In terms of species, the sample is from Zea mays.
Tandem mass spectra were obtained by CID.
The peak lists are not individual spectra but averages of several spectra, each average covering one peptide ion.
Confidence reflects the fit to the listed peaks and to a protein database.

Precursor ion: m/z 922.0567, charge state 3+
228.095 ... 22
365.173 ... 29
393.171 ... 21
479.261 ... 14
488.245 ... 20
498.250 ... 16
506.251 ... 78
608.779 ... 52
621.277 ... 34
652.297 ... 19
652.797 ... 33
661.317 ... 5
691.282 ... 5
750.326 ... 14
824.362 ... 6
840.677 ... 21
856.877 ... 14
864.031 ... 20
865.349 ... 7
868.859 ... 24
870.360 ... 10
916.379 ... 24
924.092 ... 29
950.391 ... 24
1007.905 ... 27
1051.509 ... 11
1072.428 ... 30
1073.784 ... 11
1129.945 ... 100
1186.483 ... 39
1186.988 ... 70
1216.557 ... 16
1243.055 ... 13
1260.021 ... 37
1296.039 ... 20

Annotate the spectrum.
228.095: b3-H2O+, 365.173: a4+, 393.171: b4+, 488.245: b5-H2O+, 498.250: y3+, 506.251: b5+, 608.779: y9++, 621.277: b6+, 652.297: y10++, 661.317: y4+, 750.326: b7+, 864.031: y20+++, 865.349: b8+, 868.859: y13++, 916.379: precursor-NH3+++, 950.391: y14++, 1007.905: y15++, 1072.428: y16++, 1129.945: y17++, 1186.483: y18++, 1186.988: y18++ M+1, 1216.557: y9+, 1260.021: y19++

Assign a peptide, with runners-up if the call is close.
SSAFLDEDYC[Carbamidomethyl]SWSPC[Carbamidomethyl]IQGYHWR, high